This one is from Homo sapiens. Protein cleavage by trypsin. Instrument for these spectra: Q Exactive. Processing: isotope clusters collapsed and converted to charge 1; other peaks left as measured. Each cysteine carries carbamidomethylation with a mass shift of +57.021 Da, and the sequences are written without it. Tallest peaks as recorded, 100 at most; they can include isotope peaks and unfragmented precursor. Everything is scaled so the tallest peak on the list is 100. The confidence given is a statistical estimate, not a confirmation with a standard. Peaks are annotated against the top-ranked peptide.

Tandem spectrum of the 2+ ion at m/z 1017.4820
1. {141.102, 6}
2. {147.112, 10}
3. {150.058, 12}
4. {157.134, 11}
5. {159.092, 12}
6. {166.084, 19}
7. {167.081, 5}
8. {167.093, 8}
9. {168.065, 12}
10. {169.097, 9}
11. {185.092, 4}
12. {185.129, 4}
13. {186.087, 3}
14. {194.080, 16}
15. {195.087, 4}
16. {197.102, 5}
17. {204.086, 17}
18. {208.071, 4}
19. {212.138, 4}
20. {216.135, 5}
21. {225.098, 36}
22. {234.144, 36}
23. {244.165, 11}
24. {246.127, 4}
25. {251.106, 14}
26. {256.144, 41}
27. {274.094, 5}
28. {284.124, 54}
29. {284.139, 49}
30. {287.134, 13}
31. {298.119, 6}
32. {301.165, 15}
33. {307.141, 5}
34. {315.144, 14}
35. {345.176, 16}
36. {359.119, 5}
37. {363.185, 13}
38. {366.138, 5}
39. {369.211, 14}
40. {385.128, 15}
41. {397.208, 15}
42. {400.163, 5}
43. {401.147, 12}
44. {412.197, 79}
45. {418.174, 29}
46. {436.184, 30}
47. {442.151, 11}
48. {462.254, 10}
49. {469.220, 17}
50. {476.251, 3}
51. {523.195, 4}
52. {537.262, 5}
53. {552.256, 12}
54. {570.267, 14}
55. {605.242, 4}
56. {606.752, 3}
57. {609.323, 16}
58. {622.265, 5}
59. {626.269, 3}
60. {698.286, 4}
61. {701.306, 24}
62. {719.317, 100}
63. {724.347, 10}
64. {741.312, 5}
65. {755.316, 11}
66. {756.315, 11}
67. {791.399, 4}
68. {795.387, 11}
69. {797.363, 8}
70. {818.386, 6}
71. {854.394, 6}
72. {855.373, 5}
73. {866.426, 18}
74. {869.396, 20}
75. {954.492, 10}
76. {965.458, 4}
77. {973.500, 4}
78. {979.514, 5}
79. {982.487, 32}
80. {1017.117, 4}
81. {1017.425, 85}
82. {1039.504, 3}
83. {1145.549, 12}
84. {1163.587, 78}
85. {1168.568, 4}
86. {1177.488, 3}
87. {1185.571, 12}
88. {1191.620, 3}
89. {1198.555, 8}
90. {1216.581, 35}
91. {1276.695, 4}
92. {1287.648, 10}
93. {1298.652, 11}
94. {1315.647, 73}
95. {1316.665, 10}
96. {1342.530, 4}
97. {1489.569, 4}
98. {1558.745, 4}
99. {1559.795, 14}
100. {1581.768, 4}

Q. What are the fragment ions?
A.
m/z 150.058: y1
m/z 251.106: y2
m/z 436.184: y4
m/z 622.265: y5
m/z 719.317: y6
m/z 818.386: y7
m/z 869.396: b7
m/z 982.487: b8
m/z 1145.549: b9
m/z 1216.581: b10
m/z 1315.647: b11
m/z 418.174: y4-H2O
m/z 605.242: y5-NH3
m/z 701.306: y6-H2O
m/z 965.458: b8-NH3
m/z 1581.768: b13-NH3
m/z 954.492: a8
m/z 1287.648: a11
m/z 287.134: int(QGT)
m/z 412.197: int(PWQ)
m/z 469.220: int(PWQG)
m/z 476.251: int(SFQI)
m/z 523.195: int(CSFQ)
m/z 570.267: int(PWQGT)
m/z 159.092: imm W

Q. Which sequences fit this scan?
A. KAFCSFQIYAVPWQGTM, secure

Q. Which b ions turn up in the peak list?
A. b7, b8, b9, b10 and b11.